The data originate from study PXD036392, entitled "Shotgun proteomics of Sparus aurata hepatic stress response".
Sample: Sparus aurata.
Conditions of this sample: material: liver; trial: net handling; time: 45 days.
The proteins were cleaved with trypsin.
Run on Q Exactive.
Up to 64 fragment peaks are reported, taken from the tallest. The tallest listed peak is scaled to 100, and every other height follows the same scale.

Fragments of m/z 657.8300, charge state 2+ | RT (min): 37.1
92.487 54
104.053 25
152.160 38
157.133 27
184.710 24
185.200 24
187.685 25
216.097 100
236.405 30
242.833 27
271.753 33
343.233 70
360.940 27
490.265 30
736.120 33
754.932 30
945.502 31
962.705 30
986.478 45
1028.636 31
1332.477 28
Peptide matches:
1. TNLDEGDVQPVK 0.90
Modified residues: none
Formula: C55H91N15O22
Monoisotopic mass: 1313.6463 Da
Source protein: RNA-splicing ligase RtcB homolog (RTCB, A0A671WMT3)
Taxon: Sparus aurata
Order not shown by the fragments: T1-N2, D4-Q9, P10-K12
Identified fragments: b(2) at 216.10, y(3) at 343.23, y(9) at 986.48